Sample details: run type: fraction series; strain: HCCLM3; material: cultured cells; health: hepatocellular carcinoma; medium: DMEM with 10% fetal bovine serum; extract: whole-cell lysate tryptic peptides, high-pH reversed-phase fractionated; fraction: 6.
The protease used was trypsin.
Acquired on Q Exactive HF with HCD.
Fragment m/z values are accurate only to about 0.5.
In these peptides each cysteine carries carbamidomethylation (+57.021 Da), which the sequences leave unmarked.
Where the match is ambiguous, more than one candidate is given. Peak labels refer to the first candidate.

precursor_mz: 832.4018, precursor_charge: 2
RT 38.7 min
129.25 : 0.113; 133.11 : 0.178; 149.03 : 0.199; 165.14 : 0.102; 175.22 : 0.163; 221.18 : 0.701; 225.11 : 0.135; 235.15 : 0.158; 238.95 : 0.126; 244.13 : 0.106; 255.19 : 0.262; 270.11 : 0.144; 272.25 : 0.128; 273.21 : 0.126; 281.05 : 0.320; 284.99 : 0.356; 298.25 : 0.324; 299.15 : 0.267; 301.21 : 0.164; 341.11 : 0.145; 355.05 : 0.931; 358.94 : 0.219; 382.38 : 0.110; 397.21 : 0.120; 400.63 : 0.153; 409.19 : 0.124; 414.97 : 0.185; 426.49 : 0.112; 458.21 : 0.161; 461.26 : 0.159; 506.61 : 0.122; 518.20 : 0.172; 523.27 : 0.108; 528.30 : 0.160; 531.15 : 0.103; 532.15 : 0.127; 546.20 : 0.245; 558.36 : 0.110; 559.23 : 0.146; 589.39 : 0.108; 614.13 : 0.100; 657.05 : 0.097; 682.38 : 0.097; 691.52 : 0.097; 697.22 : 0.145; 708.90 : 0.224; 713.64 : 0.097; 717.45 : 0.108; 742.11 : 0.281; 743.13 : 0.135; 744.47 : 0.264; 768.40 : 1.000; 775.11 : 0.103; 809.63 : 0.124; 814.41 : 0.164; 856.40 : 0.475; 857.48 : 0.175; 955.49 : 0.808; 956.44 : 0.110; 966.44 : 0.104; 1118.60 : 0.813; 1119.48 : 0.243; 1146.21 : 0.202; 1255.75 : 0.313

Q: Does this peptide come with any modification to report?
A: No, there is none to report.

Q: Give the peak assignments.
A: 175.22: y1, 221.18: a2, 272.25: y2, 409.19: b3, 518.20: a4, 546.20: b4, 558.36: y5, 856.40: y8, 857.48: y8 isotope, 955.49: y9, 956.44: y9 isotope, 1118.60: y10, 1119.48: y10 isotope, 1255.75: y11

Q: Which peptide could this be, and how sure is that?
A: TFCHYVNAINTAPR - 99%

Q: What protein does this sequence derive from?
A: DENN domain-containing protein 5B (DENND5B, Q6ZUT9), residues 1184 to 1197.

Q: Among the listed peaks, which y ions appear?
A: y1, y2, y5, y8, y9, y10 and y11.